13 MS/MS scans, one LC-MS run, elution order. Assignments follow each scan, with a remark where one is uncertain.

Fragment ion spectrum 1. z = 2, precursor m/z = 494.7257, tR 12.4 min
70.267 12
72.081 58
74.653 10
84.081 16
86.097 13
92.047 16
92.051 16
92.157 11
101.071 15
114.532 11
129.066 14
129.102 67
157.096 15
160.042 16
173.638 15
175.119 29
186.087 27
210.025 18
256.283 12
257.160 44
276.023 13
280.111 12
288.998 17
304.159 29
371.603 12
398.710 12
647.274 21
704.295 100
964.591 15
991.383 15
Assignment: GAGVGGGNDER
Confidence: 0.99
Next best: none
Ion assignments: immonium V = 72.081 | a2 = 101.071 | b2 = 129.066 | internal GV-CO = 129.102 | internal GV = 157.096 | y1 = 175.119 | b3 = 186.087 | y2 = 304.159 | y6 = 647.274 | y7 = 704.295

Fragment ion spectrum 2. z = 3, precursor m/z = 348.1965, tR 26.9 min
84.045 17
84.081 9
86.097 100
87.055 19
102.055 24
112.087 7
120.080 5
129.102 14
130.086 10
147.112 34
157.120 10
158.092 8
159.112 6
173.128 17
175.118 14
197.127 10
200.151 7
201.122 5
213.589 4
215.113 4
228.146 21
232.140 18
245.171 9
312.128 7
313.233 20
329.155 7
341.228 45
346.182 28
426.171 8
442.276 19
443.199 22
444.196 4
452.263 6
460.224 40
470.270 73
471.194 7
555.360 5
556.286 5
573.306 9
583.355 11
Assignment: RAIELNNGR
Confidence: 0.80
Next best: R[Methyl]GIELNNGR [0.05]
Ion assignments (first sequence): immonium E-H2O = 84.045 | immonium L/I = 86.097 | immonium N = 87.055 | immonium E = 102.055 | immonium R-NH3 = 112.087 | y1-NH3 = 158.092 | y1 = 175.118 | a2 = 200.151 | y2-NH3 = 215.113 | b2 = 228.146 | y2 = 232.140 | a3 = 313.233 | y3-NH3 = 329.155 | b3 = 341.228 | y3 = 346.182 | a4 = 442.276 | y4-NH3 = 443.199 | b4-H2O = 452.263 | y4 = 460.224 | b4 = 470.270 | a5 = 555.360 | y5-NH3 = 556.286 | y5 = 573.306 | b5 = 583.355

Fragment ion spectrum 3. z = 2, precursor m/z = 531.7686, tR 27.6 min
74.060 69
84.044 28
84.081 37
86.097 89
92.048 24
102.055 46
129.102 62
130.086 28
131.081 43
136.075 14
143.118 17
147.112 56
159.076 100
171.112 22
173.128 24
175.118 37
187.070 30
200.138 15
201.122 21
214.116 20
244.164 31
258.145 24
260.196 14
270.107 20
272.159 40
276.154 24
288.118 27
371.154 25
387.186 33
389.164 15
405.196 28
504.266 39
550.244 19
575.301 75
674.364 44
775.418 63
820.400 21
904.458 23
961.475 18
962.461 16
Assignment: unidentified

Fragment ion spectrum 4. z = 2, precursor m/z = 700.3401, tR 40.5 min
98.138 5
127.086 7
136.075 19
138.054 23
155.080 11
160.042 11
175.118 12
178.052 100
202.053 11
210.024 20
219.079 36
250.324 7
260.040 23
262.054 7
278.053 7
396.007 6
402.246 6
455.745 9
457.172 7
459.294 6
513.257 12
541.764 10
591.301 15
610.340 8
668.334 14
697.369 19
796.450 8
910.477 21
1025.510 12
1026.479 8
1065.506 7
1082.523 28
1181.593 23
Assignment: AM[Oxidation]VGN[Deamidated]NVSHALNR
Confidence: 0.98
Next best: none
Ion assignments: b2-CH4SO = 155.080 | y1 = 175.118 | b2 = 219.079 | y3 = 402.246 | y8²⁺ = 455.745 | y9²⁺ = 513.257 | y10²⁺ = 541.764 | y11²⁺ = 591.301 | y5 = 610.340 | p-CH4SO²⁺ = 668.334 | y6 = 697.369 | y7 = 796.450 | y8 = 910.477 | y9 = 1025.510 | y10-NH3 = 1065.506 | y10 = 1082.523 | y11 = 1181.593

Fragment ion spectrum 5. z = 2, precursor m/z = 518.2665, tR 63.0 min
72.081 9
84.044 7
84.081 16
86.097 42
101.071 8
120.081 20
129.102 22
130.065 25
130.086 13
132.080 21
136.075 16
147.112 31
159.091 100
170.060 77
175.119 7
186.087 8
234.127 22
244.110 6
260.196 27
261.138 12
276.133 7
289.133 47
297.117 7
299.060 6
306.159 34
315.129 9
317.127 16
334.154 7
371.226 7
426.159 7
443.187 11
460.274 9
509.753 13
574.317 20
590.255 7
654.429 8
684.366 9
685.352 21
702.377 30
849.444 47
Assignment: WFQNAELK
Confidence: 0.99
Next best: none
Ion assignments: immonium E-H2O = 84.044 | immonium K-NH3 = 84.081 | immonium L/I = 86.097 | immonium Q = 101.071 | immonium F = 120.081 | y1-H2O = 129.102 | y1-NH3 = 130.086 | y1 = 147.112 | immonium W = 159.091 | internal NA = 186.087 | y2 = 260.196 | internal FQ = 276.133 | internal NAE-H2O = 297.117 | a2 = 306.159 | internal NAE = 315.129 | b2 = 334.154 | y3-H2O = 371.226 | internal QNAE = 443.187 | y4 = 460.274 | p-NH3²⁺ = 509.753 | y5 = 574.317 | y6-H2O = 684.366 | y6-NH3 = 685.352 | y6 = 702.377 | y7 = 849.444

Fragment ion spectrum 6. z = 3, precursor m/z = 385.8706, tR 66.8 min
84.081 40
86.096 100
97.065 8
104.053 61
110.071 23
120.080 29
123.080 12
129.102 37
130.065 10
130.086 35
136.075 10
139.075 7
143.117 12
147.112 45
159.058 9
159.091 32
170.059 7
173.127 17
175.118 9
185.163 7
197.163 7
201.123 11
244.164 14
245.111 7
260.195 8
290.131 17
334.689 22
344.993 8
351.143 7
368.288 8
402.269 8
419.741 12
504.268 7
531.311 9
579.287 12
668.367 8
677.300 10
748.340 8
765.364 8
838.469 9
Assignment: no reliable match

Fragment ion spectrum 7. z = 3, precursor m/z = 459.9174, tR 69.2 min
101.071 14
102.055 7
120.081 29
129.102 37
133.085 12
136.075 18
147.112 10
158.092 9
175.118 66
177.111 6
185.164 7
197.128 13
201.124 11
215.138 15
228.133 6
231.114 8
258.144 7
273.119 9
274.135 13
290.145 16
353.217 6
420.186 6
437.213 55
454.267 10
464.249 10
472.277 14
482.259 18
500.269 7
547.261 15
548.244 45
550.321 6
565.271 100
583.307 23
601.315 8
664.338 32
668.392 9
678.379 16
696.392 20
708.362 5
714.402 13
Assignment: none found

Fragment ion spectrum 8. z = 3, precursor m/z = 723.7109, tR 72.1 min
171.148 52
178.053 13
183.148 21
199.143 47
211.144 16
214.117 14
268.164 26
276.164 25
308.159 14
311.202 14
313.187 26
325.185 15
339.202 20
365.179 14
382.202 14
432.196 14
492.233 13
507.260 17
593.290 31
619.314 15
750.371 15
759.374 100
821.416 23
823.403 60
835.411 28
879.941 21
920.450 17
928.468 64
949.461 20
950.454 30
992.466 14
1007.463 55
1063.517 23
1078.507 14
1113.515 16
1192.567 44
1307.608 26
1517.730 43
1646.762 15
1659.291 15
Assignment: VVNPLGAPIDGKGDIESTETR via the M+1 peak
Confidence: 0.99
Next best: none
Ion assignments: a2 = 171.148 | internal PL-CO = 183.148 | b2 = 199.143 | internal PL = 211.144 | internal VN = 214.117 | internal PLG = 268.164 | y2 = 276.164 | b3 = 313.187 | internal NPL = 325.185 | internal PLGA = 339.202 | y5 = 593.290 | y18³⁺ = 619.314 | y14-H2O²⁺ = 750.371 | y14²⁺ = 759.374 | y16²⁺ = 823.403 | y7 = 835.411 | y17²⁺ = 879.941 | y18²⁺ = 928.468 | y8 = 950.454 | y9 = 1007.463 | y11 = 1192.567 | y12 = 1307.608 | y14 = 1517.730

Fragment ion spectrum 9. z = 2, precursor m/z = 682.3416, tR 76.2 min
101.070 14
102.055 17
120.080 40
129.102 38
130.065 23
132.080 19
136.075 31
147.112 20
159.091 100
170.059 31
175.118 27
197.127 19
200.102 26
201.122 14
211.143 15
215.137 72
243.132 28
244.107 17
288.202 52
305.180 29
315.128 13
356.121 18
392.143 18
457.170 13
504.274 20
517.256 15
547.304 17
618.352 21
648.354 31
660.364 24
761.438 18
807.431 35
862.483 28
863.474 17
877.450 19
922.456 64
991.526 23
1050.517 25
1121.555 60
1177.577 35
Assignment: WGEETLTLETGK
Confidence: 0.99
Next best: none
Ion assignments: immonium E = 102.055 | y1-H2O = 129.102 | y1 = 147.112 | immonium W = 159.091 | b2 = 244.107 | y3 = 305.180 | y5 = 547.304 | y6 = 648.354 | y7 = 761.438 | y8 = 862.483 | y9 = 991.526 | y11 = 1177.577

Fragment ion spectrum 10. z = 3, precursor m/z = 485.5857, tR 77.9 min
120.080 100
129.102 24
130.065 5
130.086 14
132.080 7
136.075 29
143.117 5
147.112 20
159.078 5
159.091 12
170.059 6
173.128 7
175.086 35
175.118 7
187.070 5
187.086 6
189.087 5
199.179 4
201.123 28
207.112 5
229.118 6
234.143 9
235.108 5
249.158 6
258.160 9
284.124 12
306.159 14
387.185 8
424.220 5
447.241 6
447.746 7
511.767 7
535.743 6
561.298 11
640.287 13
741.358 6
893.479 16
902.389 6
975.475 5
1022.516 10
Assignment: FWVESE[Methyl]NRFVK
Confidence: 0.25
Next best: FWVESENR[Methyl]FVK [0.15]; other [0.60]
Ion assignments (first sequence): immonium F = 120.080 | y1-H2O = 129.102 | y1-NH3 = 130.086 | y1 = 147.112 | immonium W = 159.091 | internal VE-CO = 201.123 | internal VE = 229.118 | a2 = 306.159 | y7²⁺ = 447.241 | y8²⁺ = 511.767 | y9²⁺ = 561.298 | y7 = 893.479 | y8 = 1022.516

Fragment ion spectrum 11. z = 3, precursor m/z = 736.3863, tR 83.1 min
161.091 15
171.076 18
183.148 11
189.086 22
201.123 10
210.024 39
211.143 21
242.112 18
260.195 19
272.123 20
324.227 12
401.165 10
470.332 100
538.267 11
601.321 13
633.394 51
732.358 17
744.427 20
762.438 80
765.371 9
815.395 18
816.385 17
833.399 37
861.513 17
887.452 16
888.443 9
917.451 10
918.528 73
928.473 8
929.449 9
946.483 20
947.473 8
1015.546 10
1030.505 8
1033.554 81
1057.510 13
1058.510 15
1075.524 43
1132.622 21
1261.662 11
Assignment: no reliable match

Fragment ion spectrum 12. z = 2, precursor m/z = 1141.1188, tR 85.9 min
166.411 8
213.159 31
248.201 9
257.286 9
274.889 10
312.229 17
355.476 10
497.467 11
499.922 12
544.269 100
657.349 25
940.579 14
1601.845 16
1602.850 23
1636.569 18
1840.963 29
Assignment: VLVEPAAAETTTASGIIIPDNAK
Confidence: 0.90
Next best: none
Ion assignments: b2 = 213.159 | b3 = 312.229 | y5 = 544.269 | y6 = 657.349 | y16 = 1601.845 | y16 M+1 = 1602.850 | y19 = 1840.963

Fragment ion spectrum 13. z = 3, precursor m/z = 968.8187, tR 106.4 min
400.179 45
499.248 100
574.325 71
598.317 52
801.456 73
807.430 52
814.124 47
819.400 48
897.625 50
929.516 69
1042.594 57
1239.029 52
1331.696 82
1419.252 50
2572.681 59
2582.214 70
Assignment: AAEQVVFGDPEVTTGASSDLQQVTNLAR via the M+1 peak
Confidence: 0.90
Next best: none
Ion assignments: b4 = 400.179 | b5 = 499.248 | y5 = 574.325 | b6 = 598.317 | y7 = 801.456 | y8 = 929.516 | y9 = 1042.594 | y12 = 1331.696

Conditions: Metaproteomics of free-living bacterioplankton (0.2–3 µm) during a North Sea spring phytoplankton bloom, sampled at 7 am and 9 pm on three consecutive days to resolve semi-diurnal changes, plus single morning samples six days before and four days after to capture longer-term changes. Each filter was analysed in replicate by gel fractionation LC-MS/MS. Experimental condition: organism: bacterioplankton community (unclassified bacteria); material: seawater, 0.2-3 µm filter fraction (free-living bacteria); setting: coastal North Sea, 1 m depth, spring phytoplankton bloom; time: sampling day 7; time of day: 9 pm (late); fraction: gel slice 19. The peptides result from digestion with trypsin. Spectra were recorded on Q Exactive using HCD fragmentation.